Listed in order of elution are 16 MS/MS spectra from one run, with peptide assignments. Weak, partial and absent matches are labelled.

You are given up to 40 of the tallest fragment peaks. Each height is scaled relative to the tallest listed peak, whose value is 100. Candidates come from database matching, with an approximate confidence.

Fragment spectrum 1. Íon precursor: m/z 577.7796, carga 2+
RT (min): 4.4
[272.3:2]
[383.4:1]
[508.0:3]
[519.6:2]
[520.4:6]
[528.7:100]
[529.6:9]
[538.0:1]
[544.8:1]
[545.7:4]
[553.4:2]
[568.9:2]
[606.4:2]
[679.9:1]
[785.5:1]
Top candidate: [+229.1629]-EGGSRS[+79.9663]PR, 50% / [+229.1629]-EGGS[+79.9663]RSPR, 10%
Neutral mass: 1153.545 Da
Fragment ions, taking the likeliest candidate:
[272.3:2] y2
[383.4:1] ?
[508.0:3] ?
[519.6:2] ?
[520.4:6] ?
[528.7:100] parent-H3PO4++
[529.6:9] ?
[538.0:1] ?
[544.8:1] ?
[545.7:4] ?
[553.4:2] ?
[568.9:2] ?
[606.4:2] ?
[679.9:1] ?
[785.5:1] b6-H3PO4

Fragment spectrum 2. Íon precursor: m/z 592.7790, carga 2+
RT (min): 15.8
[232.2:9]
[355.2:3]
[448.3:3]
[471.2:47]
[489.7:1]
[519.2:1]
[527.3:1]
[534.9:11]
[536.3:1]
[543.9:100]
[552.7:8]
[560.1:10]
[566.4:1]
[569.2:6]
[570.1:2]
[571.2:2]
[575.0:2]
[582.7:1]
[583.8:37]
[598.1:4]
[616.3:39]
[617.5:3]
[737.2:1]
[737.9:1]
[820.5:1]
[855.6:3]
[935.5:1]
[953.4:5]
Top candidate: [+229.1629]-SAT[+79.9663]PATDGR, 90% / [+229.1629]-S[+79.9663]ATPATDGR, 10%
PTMs: a TMT 6/10/11-plex tag on the N-terminus and phosphorylation on T3
Bonds covered: 3 of 8
Protein match: CaM kinase-like vesicle-associated protein (Camkv, Q3UHL1)
Residues: 436-444
Protein's organism: Mus musculus
Neutral mass: 1183.543 Da
Order not fixed by the main ion series: S1-T3, P4-A5, T6-D7, G8-R9
Fragment ions, taking the likeliest candidate:
[232.2:9] y2
[355.2:3] ?
[448.3:3] y4
[471.2:47] b3-H3PO4
[489.7:1] ?
[519.2:1] ?
[527.3:1] ?
[534.9:11] ?
[536.3:1] ?
[543.9:100] parent-H3PO4++
[552.7:8] ?
[560.1:10] ?
[566.4:1] ?
[569.2:6] b3
[570.1:2] b3 13C
[571.2:2] ?
[575.0:2] ?
[582.7:1] ?
[583.8:37] parent-H2O++
[598.1:4] ?
[616.3:39] y6
[617.5:3] y6 13C
[737.2:1] ?
[737.9:1] ?
[820.5:1] ?
[855.6:3] b7-H3PO4
[935.5:1] b7-H2O
[953.4:5] b7

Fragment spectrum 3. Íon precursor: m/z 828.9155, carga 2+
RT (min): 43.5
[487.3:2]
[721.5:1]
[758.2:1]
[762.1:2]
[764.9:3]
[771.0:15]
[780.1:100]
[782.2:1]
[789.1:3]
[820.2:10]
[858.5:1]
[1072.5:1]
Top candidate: [+229.1629]-TSS[+79.9663]LTHSEEK[+229.1629], 35% / [+229.1629]-TS[+79.9663]SLTHSEEK[+229.1629], 30% / [+229.1629]-T[+79.9663]SSLTHSEEK[+229.1629], 20%
Protein match: Ran-binding protein 3 (Ranbp3, Q9CT10)
Residues: 56-65
Protein's organism: Mus musculus
Neutral mass: 1655.816 Da
Fragment ions, taking the likeliest candidate:
[487.3:2] b3-H3PO4
[721.5:1] y4
[758.2:1] ?
[762.1:2] ?
[764.9:3] ?
[771.0:15] ?
[780.1:100] parent-H3PO4++
[782.2:1] ?
[789.1:3] ?
[820.2:10] parent-H2O++
[858.5:1] ?
[1072.5:1] ?

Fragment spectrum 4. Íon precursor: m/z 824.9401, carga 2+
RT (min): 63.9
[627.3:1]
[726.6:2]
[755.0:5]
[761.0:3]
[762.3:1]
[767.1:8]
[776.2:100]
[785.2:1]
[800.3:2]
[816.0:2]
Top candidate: [+229.1629]-GLASS[+79.9663]PTGGALRPR, 45% / [+229.1629]-GLAS[+79.9663]SPTGGALRPR, 10% / [+229.1629]-GLASSPT[+79.9663]GGALRPR, 5%
Neutral mass: 1647.866 Da
Fragment ions, taking the likeliest candidate:
[627.3:1] b5-H3PO4
[726.6:2] ?
[755.0:5] ?
[761.0:3] ?
[762.3:1] ?
[767.1:8] ?
[776.2:100] parent-H3PO4++
[785.2:1] ?
[800.3:2] ?
[816.0:2] parent-H2O++

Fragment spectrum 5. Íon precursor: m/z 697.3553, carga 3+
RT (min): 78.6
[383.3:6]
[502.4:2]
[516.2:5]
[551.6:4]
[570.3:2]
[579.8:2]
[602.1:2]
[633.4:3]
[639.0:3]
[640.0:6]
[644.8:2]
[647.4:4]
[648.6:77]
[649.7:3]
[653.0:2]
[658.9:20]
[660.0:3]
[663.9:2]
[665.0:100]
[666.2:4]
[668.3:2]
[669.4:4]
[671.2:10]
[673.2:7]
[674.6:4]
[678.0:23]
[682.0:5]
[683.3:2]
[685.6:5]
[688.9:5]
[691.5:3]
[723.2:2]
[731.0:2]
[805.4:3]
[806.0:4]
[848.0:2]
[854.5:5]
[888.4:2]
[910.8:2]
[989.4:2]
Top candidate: [+229.1629]-S[+79.9663]K[+229.1629]YLATASTMDHAR, 60% / [+229.1629]-SK[+229.1629]Y[+79.9663]LATASTMDHAR, 20% / [+229.1629]-SK[+229.1629]YLAT[+79.9663]ASTMDHAR, 5%
Protein match: Myelin basic protein (Mbp, P04370)
Residues: 144-157
Protein's organism: Mus musculus
Neutral mass: 2089.044 Da
Fragment ions, taking the likeliest candidate:
[383.3:6] y3
[502.4:2] ?
[516.2:5] ?
[551.6:4] ?
[570.3:2] ?
[579.8:2] ?
[602.1:2] ?
[633.4:3] ?
[639.0:3] ?
[640.0:6] ?
[644.8:2] ?
[647.4:4] ?
[648.6:77] ?
[649.7:3] ?
[653.0:2] ?
[658.9:20] ?
[660.0:3] ?
[663.9:2] ?
[665.0:100] parent-H3PO4+++
[666.2:4] ?
[668.3:2] ?
[669.4:4] ?
[671.2:10] ?
[673.2:7] ?
[674.6:4] ?
[678.0:23] ?
[682.0:5] ?
[683.3:2] ?
[685.6:5] ?
[688.9:5] ?
[691.5:3] parent-H2O+++
[723.2:2] ?
[731.0:2] ?
[805.4:3] b11-H3PO4++
[806.0:4] ?
[848.0:2] ?
[854.5:5] b11++
[888.4:2] y8
[910.8:2] ?
[989.4:2] ?

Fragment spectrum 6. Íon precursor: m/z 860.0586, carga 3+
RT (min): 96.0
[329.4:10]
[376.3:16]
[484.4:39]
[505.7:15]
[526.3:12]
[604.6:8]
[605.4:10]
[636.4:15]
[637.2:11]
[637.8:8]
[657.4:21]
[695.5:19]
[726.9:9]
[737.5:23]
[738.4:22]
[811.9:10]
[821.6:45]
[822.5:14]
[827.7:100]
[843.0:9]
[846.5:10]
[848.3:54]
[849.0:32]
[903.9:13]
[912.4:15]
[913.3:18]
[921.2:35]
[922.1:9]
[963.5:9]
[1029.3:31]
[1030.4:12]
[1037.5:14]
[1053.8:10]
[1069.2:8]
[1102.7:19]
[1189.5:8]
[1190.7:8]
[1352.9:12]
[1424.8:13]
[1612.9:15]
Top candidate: [+229.1629]-TTRS[+79.9663]PDTSAYC[+57.0215]YETMEK[+229.1629], 80% / [+229.1629]-TT[+79.9663]RSPDTSAYC[+57.0215]YETMEK[+229.1629], 5% / [+229.1629]-T[+79.9663]TRSPDTSAYC[+57.0215]YETMEK[+229.1629], 5%
Protein match: Microtubule-associated protein 1B (Map1b, P14873)
Residues: 2027-2043
Protein's organism: Mus musculus
Neutral mass: 2577.154 Da
Fragment ions, taking the likeliest candidate:
[329.4:10] b4-H3PO4++
[376.3:16] y1
[484.4:39] b6++
[505.7:15] ?
[526.3:12] ?
[604.6:8] ?
[605.4:10] ?
[636.4:15] y3
[637.2:11] ?
[637.8:8] ?
[657.4:21] b4-H3PO4
[695.5:19] b10++
[726.9:9] ?
[737.5:23] y4
[738.4:22] ?
[811.9:10] ?
[821.6:45] ?
[822.5:14] ?
[827.7:100] parent-H3PO4+++
[843.0:9] ?
[846.5:10] ?
[848.3:54] b12-H2O++ or b12-NH3++
[849.0:32] ?
[903.9:13] ?
[912.4:15] y13++ or b13-H2O++
[913.3:18] ?
[921.2:35] b13++
[922.1:9] ?
[963.5:9] ?
[1029.3:31] y6
[1030.4:12] y6 13C
[1037.5:14] b15++
[1053.8:10] ?
[1069.2:8] ?
[1102.7:19] ?
[1189.5:8] y7
[1190.7:8] ?
[1352.9:12] ?
[1424.8:13] ?
[1612.9:15] ?

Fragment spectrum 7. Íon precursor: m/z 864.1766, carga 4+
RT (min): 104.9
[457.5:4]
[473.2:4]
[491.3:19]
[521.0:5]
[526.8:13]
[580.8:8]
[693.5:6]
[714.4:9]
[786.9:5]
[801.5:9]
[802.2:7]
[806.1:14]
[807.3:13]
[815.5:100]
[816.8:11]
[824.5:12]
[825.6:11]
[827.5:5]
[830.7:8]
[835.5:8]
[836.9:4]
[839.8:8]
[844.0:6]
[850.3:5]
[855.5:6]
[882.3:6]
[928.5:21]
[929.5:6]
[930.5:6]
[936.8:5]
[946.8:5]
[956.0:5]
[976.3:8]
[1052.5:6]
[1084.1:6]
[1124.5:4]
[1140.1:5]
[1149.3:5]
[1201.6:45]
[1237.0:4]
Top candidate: [+229.1629]-AEAAAAPAVAPGPAQPGHVS[+79.9663]PTPATTS[+79.9663]PGEK[+229.1629], 50% / [+229.1629]-AEAAAAPAVAPGPAQPGHVSPT[+79.9663]PATTS[+79.9663]PGEK[+229.1629], 20%
Neutral mass: 3452.677 Da
Fragment ions, taking the likeliest candidate:
[457.5:4] ?
[473.2:4] ?
[491.3:19] b9++
[521.0:5] ?
[526.8:13] b10++
[580.8:8] ?
[693.5:6] ?
[714.4:9] b6
[786.9:5] ?
[801.5:9] y21+++
[802.2:7] ?
[806.1:14] ?
[807.3:13] ?
[815.5:100] ?
[816.8:11] ?
[824.5:12] ?
[825.6:11] ?
[827.5:5] ?
[830.7:8] ?
[835.5:8] ?
[836.9:4] ?
[839.8:8] parent-H3PO4++++
[844.0:6] ?
[850.3:5] y14-H3PO4++
[855.5:6] ?
[882.3:6] ?
[928.5:21] ?
[929.5:6] ?
[930.5:6] y7-H3PO4
[936.8:5] ?
[946.8:5] ?
[956.0:5] ?
[976.3:8] ?
[1052.5:6] b10
[1084.1:6] ?
[1124.5:4] y19++
[1140.1:5] ?
[1149.3:5] ?
[1201.6:45] y21++
[1237.0:4] y22++

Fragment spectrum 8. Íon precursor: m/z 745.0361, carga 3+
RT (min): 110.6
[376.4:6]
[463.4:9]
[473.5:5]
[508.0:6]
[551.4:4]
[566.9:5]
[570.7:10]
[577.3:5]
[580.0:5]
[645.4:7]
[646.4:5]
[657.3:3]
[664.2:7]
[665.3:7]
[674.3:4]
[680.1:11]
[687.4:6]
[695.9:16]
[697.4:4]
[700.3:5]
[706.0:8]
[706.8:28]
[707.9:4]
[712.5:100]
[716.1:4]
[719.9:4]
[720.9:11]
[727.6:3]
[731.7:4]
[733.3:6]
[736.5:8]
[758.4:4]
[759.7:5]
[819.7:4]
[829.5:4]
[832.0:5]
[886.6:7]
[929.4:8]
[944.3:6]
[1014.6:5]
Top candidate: [+229.1629]-SDIAAAQQSGMS[+79.9663]LSNSK[+229.1629], 75% / [+229.1629]-SDIAAAQQSGMSLS[+79.9663]NSK[+229.1629], 15% / [+229.1629]-SDIAAAQQS[+79.9663]GMSLSNSK[+229.1629], 5%
Protein match: Septin 8 (Septin8, B1AQZ0)
Residues: 431-447
Protein's organism: Mus musculus
Neutral mass: 2232.086 Da
Fragment ions, taking the likeliest candidate:
[376.4:6] y1
[463.4:9] y2
[473.5:5] ?
[508.0:6] ?
[551.4:4] b9++
[566.9:5] y8++
[570.7:10] b10-H2O++
[577.3:5] y3
[580.0:5] ?
[645.4:7] b11++
[646.4:5] ?
[657.3:3] ?
[664.2:7] y4
[665.3:7] ?
[674.3:4] y10++
[680.1:11] b12-H3PO4++
[687.4:6] b5
[695.9:16] ?
[697.4:4] ?
[700.3:5] ?
[706.0:8] ?
[706.8:28] ?
[707.9:4] ?
[712.5:100] parent-H3PO4+++
[716.1:4] ?
[719.9:4] ?
[720.9:11] ?
[727.6:3] ?
[731.7:4] ?
[733.3:6] ?
[736.5:8] b13-H3PO4++
[758.4:4] b6
[759.7:5] ?
[819.7:4] ?
[829.5:4] ?
[832.0:5] ?
[886.6:7] b7
[929.4:8] b16++
[944.3:6] y6
[1014.6:5] b8

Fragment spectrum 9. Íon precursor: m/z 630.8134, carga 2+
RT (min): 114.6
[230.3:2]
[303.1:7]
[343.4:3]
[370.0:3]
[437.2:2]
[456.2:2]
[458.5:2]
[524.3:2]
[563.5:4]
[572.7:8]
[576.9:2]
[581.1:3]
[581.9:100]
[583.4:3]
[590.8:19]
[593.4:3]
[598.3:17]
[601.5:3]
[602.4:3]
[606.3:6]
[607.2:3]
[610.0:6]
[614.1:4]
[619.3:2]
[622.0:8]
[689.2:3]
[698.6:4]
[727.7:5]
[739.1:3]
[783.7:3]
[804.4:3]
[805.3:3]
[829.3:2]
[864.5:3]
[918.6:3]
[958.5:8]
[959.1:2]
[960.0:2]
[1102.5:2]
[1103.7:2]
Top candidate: [+229.1629]-S[+79.9663]YENLLGR, 80% / [+229.1629]-SY[+79.9663]ENLLGR, 10%
Protein match: Apical junction component 1 homolog (Ajm1, A2AJA9)
Residues: 468-475
Protein's organism: Mus musculus
Neutral mass: 1259.612 Da
Fragment ions, taking the likeliest candidate:
[230.3:2] ?
[303.1:7] ?
[343.4:3] ?
[370.0:3] ?
[437.2:2] ?
[456.2:2] ?
[458.5:2] y4
[524.3:2] ?
[563.5:4] ?
[572.7:8] ?
[576.9:2] ?
[581.1:3] ?
[581.9:100] parent-H3PO4++
[583.4:3] ?
[590.8:19] ?
[593.4:3] ?
[598.3:17] ?
[601.5:3] ?
[602.4:3] ?
[606.3:6] ?
[607.2:3] ?
[610.0:6] ?
[614.1:4] ?
[619.3:2] ?
[622.0:8] parent-H2O++
[689.2:3] b3
[698.6:4] ?
[727.7:5] ?
[739.1:3] ?
[783.7:3] ?
[804.4:3] ?
[805.3:3] ?
[829.3:2] ?
[864.5:3] y7
[918.6:3] ?
[958.5:8] ?
[959.1:2] ?
[960.0:2] ?
[1102.5:2] ?
[1103.7:2] ?

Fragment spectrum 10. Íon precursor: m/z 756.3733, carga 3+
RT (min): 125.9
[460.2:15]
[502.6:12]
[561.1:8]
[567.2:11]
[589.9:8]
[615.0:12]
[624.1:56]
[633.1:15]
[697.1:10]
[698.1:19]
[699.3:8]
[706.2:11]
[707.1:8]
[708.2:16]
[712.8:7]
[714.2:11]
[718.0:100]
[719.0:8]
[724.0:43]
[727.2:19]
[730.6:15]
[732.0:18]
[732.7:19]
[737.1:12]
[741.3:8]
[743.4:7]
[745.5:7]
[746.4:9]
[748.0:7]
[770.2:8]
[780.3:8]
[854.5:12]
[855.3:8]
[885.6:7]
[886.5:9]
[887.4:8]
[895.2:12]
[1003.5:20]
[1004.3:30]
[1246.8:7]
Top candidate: [+229.1629]-FHALSSPQS[+79.9663]PFPTTPTSR, 55% / [+229.1629]-FHALSS[+79.9663]PQSPFPTTPTSR, 30% / [+229.1629]-FHALS[+79.9663]SPQSPFPTTPTSR, 5%
Protein match: Signal-induced proliferation-associated 1-like protein 1 (Sipa1l1, Q8C0T5)
Residues: 1539-1556
Protein's organism: Mus musculus
Neutral mass: 2266.098 Da
Fragment ions, taking the likeliest candidate:
[460.2:15] y4
[502.6:12] y9++
[561.1:8] y5
[567.2:11] b3-H2O
[589.9:8] ?
[615.0:12] ?
[624.1:56] b9-H2O++
[633.1:15] b9++
[697.1:10] ?
[698.1:19] y12++ or b4
[699.3:8] ?
[706.2:11] b11-H3PO4++
[707.1:8] ?
[708.2:16] ?
[712.8:7] ?
[714.2:11] ?
[718.0:100] ?
[719.0:8] ?
[724.0:43] parent-H3PO4+++
[727.2:19] ?
[730.6:15] ?
[732.0:18] ?
[732.7:19] ?
[737.1:12] ?
[741.3:8] y7-H2O
[743.4:7] ?
[745.5:7] ?
[746.4:9] ?
[748.0:7] ?
[770.2:8] ?
[780.3:8] ?
[854.5:12] ?
[855.3:8] ?
[885.6:7] ?
[886.5:9] ?
[887.4:8] ?
[895.2:12] ?
[1003.5:20] y9 or b16++
[1004.3:30] ?
[1246.8:7] ?

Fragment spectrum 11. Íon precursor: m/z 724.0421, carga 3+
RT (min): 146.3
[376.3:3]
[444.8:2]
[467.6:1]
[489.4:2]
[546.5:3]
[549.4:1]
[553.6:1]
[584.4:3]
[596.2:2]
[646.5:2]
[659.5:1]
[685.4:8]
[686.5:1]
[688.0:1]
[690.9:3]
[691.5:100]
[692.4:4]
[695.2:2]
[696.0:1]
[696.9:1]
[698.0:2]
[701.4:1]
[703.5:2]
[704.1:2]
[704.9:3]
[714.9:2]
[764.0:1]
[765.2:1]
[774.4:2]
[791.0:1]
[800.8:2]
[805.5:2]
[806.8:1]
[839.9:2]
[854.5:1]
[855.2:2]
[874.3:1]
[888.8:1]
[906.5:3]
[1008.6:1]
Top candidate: [+229.1629]-IQQLS[+79.9663]EGSMFGHGLK[+229.1629], 80% / [+229.1629]-IQQLSEGS[+79.9663]MFGHGLK[+229.1629], 15%
Protein match: Transmembrane and coiled-coil domains protein 2 (Tmcc2, Q80W04)
Residues: 71-85
Protein's organism: Mus musculus
Neutral mass: 2169.104 Da
Fragment ions, taking the likeliest candidate:
[376.3:3] y1
[444.8:2] ?
[467.6:1] ?
[489.4:2] ?
[546.5:3] y3
[549.4:1] ?
[553.6:1] ?
[584.4:3] ?
[596.2:2] ?
[646.5:2] ?
[659.5:1] ?
[685.4:8] ?
[686.5:1] ?
[688.0:1] ?
[690.9:3] ?
[691.5:100] parent-H3PO4+++
[692.4:4] ?
[695.2:2] ?
[696.0:1] ?
[696.9:1] ?
[698.0:2] ?
[701.4:1] ?
[703.5:2] ?
[704.1:2] ?
[704.9:3] ?
[714.9:2] ?
[764.0:1] ?
[765.2:1] ?
[774.4:2] ?
[791.0:1] ?
[800.8:2] ?
[805.5:2] ?
[806.8:1] ?
[839.9:2] ?
[854.5:1] ?
[855.2:2] ?
[874.3:1] ?
[888.8:1] ?
[906.5:3] ?
[1008.6:1] ?

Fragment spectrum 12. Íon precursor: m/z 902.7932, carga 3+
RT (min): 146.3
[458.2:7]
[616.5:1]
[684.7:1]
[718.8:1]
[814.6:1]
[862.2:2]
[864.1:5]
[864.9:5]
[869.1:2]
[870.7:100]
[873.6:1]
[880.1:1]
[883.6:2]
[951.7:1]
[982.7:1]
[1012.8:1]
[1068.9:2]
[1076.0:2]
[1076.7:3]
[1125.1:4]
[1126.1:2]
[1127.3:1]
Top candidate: [+229.1629]-LDPAQSAS[+79.9663]RENLLEEQGSIALR, 45% / [+229.1629]-LDPAQS[+79.9663]ASRENLLEEQGSIALR, 40% / [+229.1629]-LDPAQSASRENLLEEQGS[+79.9663]IALR, 5%
Protein match: Spectrin alpha chain, non-erythrocytic 1 (Sptan1, P16546)
Residues: 1024-1045
Protein's organism: Mus musculus
Neutral mass: 2705.358 Da
Fragment ions, taking the likeliest candidate:
[458.2:7] b2
[616.5:1] ?
[684.7:1] ?
[718.8:1] ?
[814.6:1] ?
[862.2:2] ?
[864.1:5] ?
[864.9:5] ?
[869.1:2] ?
[870.7:100] ?
[873.6:1] ?
[880.1:1] ?
[883.6:2] ?
[951.7:1] ?
[982.7:1] ?
[1012.8:1] ?
[1068.9:2] ?
[1076.0:2] ?
[1076.7:3] ?
[1125.1:4] y20++
[1126.1:2] ?
[1127.3:1] ?

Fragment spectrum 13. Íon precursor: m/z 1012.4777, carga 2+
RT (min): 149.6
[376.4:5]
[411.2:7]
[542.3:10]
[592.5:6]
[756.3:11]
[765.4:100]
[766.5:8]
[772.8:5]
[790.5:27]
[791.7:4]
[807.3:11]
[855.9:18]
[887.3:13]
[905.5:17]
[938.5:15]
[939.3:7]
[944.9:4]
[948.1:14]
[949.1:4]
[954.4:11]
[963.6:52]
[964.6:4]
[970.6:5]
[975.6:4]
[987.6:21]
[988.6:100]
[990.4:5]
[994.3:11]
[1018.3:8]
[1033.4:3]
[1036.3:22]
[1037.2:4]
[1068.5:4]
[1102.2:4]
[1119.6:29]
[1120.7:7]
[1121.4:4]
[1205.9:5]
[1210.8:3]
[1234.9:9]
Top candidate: [+42.0106]-SALT[+79.9663]PPTDMPTPTTDK[+229.1629], 90% / [+42.0106]-S[+79.9663]ALTPPTDMPTPTTDK[+229.1629], 5%
PTMs: acetylation on the N-terminus, phosphorylation on T4 and a TMT 6/10/11-plex tag on K16
Bonds covered: 7 of 15
Neutral mass: 2022.941 Da
Order not fixed by the main ion series: A2-L3, P5-T7, P10-D15
Fragment ions, taking the likeliest candidate:
[376.4:5] y1
[411.2:7] ?
[542.3:10] ?
[592.5:6] ?
[756.3:11] ?
[765.4:100] y12++
[766.5:8] ?
[772.8:5] ?
[790.5:27] b7 or y5
[791.7:4] ?
[807.3:11] y13-H3PO4++ or b8-H3PO4
[855.9:18] y13++
[887.3:13] b8-H2O
[905.5:17] b8
[938.5:15] b9-H3PO4
[939.3:7] b9-H3PO4 13C
[944.9:4] ?
[948.1:14] y15++
[949.1:4] ?
[954.4:11] ?
[963.6:52] parent-H3PO4++
[964.6:4] ?
[970.6:5] y7-H2O
[975.6:4] ?
[987.6:21] ?
[988.6:100] y7
[990.4:5] ?
[994.3:11] ?
[1018.3:8] b9-H2O
[1033.4:3] ?
[1036.3:22] b9
[1037.2:4] b9 13C
[1068.5:4] ?
[1102.2:4] ?
[1119.6:29] y8
[1120.7:7] y8 13C
[1121.4:4] ?
[1205.9:5] ?
[1210.8:3] ?
[1234.9:9] y9

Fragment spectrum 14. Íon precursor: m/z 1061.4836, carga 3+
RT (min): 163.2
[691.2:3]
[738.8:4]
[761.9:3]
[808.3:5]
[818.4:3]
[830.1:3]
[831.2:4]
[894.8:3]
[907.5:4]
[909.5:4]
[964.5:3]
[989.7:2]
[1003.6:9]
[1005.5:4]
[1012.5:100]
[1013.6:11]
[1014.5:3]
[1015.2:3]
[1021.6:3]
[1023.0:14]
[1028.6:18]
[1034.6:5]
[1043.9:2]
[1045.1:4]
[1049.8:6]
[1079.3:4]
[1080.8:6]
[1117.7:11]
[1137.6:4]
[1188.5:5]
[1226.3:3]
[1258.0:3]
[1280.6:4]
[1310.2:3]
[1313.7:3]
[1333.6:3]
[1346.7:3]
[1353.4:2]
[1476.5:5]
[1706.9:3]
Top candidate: [+229.1629]-LPSVS[+79.9663]DENENQLAGDGPAGLTTSEGAMGR, 50% / [+229.1629]-LPS[+79.9663]VSDENENQLAGDGPAGLTTSEGAMGR, 40%
Protein match: Consortin (Cnst, Q8CBC4)
Residues: 32-60
Protein's organism: Mus musculus
Neutral mass: 3181.429 Da
Fragment ions, taking the likeliest candidate:
[691.2:3] ?
[738.8:4] y16++
[761.9:3] ?
[808.3:5] y8
[818.4:3] ?
[830.1:3] ?
[831.2:4] y18++
[894.8:3] y19++
[907.5:4] ?
[909.5:4] y9
[964.5:3] ?
[989.7:2] ?
[1003.6:9] b18-H3PO4++
[1005.5:4] y10-NH3
[1012.5:100] ?
[1013.6:11] ?
[1014.5:3] ?
[1015.2:3] ?
[1021.6:3] ?
[1023.0:14] ?
[1028.6:18] parent-H3PO4+++
[1034.6:5] ?
[1043.9:2] ?
[1045.1:4] ?
[1049.8:6] ?
[1079.3:4] y11
[1080.8:6] ?
[1117.7:11] ?
[1137.6:4] b20++
[1188.5:5] ?
[1226.3:3] ?
[1258.0:3] ?
[1280.6:4] b9
[1310.2:3] ?
[1313.7:3] ?
[1333.6:3] ?
[1346.7:3] b24++
[1353.4:2] ?
[1476.5:5] ?
[1706.9:3] b13

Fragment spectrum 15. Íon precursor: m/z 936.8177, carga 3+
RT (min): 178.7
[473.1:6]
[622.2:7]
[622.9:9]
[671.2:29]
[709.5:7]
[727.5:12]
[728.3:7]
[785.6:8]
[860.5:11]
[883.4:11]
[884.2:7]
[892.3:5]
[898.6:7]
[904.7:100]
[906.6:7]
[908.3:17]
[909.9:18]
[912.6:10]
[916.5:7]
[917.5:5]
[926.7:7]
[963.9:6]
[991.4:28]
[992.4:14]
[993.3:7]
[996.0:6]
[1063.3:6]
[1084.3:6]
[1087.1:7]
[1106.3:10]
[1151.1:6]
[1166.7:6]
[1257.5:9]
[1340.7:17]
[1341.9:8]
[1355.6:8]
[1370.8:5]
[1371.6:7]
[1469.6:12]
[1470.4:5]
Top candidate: [+229.1629]-IGS[+79.9663]TTNPFLDIPHDPNAAVYK[+229.1629], 40% / [+229.1629]-IGST[+79.9663]TNPFLDIPHDPNAAVYK[+229.1629], 25% / [+229.1629]-IGSTT[+79.9663]NPFLDIPHDPNAAVYK[+229.1629], 25%
Protein match: PH and SEC7 domain-containing protein 3 (Psd3, Q2PFD7)
Residues: 757-777
Protein's organism: Mus musculus
Neutral mass: 2807.431 Da
Fragment ions, taking the likeliest candidate:
[473.1:6] ?
[622.2:7] ?
[622.9:9] ?
[671.2:29] y10++ or b5-H3PO4
[709.5:7] y4
[727.5:12] y11++
[728.3:7] ?
[785.6:8] ?
[860.5:11] b14-H3PO4++
[883.4:11] b6
[884.2:7] ?
[892.3:5] ?
[898.6:7] ?
[904.7:100] ?
[906.6:7] ?
[908.3:17] ?
[909.9:18] b14++
[912.6:10] ?
[916.5:7] ?
[917.5:5] ?
[926.7:7] ?
[963.9:6] y15++
[991.4:28] y7
[992.4:14] y7 13C
[993.3:7] ?
[996.0:6] ?
[1063.3:6] ?
[1084.3:6] ?
[1087.1:7] ?
[1106.3:10] ?
[1151.1:6] ?
[1166.7:6] ?
[1257.5:9] ?
[1340.7:17] y10
[1341.9:8] y10 13C
[1355.6:8] b10
[1370.8:5] b11-H3PO4
[1371.6:7] ?
[1469.6:12] ?
[1470.4:5] ?

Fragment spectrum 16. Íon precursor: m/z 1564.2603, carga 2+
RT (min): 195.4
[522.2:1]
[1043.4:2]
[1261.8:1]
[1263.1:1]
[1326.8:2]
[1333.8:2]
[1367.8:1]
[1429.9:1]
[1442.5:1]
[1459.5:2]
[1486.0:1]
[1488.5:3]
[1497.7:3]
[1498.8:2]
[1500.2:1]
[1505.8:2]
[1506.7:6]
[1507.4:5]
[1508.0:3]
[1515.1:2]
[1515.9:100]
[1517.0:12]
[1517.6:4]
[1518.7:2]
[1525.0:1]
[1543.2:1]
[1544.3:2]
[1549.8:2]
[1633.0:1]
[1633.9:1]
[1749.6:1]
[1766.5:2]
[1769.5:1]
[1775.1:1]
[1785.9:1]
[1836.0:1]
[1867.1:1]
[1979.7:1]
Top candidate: [+229.1629]-RLSLES[+79.9663]EGANEGATAAPELSALEEAFR, 30% / [+229.1629]-RLS[+79.9663]LESEGANEGATAAPELSALEEAFR, 25%
Neutral mass: 3126.506 Da
Fragment ions, taking the likeliest candidate:
[522.2:1] y4
[1043.4:2] ?
[1261.8:1] ?
[1263.1:1] ?
[1326.8:2] ?
[1333.8:2] ?
[1367.8:1] ?
[1429.9:1] ?
[1442.5:1] ?
[1459.5:2] ?
[1486.0:1] ?
[1488.5:3] ?
[1497.7:3] ?
[1498.8:2] ?
[1500.2:1] ?
[1505.8:2] ?
[1506.7:6] ?
[1507.4:5] ?
[1508.0:3] ?
[1515.1:2] ?
[1515.9:100] ?
[1517.0:12] ?
[1517.6:4] ?
[1518.7:2] ?
[1525.0:1] ?
[1543.2:1] ?
[1544.3:2] ?
[1549.8:2] ?
[1633.0:1] ?
[1633.9:1] ?
[1749.6:1] ?
[1766.5:2] ?
[1769.5:1] ?
[1775.1:1] ?
[1785.9:1] ?
[1836.0:1] ?
[1867.1:1] ?
[1979.7:1] ?

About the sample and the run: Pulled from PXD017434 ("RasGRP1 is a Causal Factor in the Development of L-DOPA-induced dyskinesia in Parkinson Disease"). This sample is of Mus musculus origin. Recorded for this sample: material: striatum; treatment: L-DOPA; extract: phosphopeptide enrichment (Fe-NTA). The protease used was trypsin. Instrument: Orbitrap Fusion (fragmentation by CID). The fragment scans are low resolution (about ±0.5 m/z).